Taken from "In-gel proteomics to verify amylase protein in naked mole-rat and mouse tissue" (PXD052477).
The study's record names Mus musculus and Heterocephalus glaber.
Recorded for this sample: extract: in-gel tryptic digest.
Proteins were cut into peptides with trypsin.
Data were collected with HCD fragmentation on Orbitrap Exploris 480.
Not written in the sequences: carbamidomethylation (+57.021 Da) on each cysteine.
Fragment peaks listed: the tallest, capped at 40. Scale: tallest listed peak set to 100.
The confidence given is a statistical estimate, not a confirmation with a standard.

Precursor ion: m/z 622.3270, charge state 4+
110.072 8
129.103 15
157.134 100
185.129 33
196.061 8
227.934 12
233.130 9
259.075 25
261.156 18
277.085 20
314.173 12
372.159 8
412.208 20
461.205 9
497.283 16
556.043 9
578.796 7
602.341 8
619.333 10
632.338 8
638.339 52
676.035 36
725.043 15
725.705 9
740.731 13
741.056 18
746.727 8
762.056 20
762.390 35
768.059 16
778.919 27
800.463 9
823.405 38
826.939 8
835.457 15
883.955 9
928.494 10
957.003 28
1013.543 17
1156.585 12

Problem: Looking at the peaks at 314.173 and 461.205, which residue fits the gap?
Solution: A difference of 147.032 is observed; it matches methionine (M) with oxidation, residue mass 147.035.

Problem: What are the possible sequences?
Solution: AIEM(ox)LGGELGSKKPVHPNDHVNK (99%)

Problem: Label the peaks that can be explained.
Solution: immonium H at 110.07; y1-H2O at 129.10; a2 at 157.13; b2 at 185.13; int. EM(ox)-H2O at 259.08; y2 at 261.16; int. EM(ox) at 277.09; b3 at 314.17; y7++ at 412.21; b4 at 461.21; y4 at 497.28; y10++ at 578.80; y17+++ at 619.33; y18+++ at 638.34; y19+++ at 676.04; y20+++ at 725.04; y21+++ at 768.06; y14++ at 778.92; y7 at 823.41; y15-NH3++ at 826.94; y15++ at 835.46; y17++ at 928.49; y18++ at 957.00; y19++ at 1013.54; y10 at 1156.59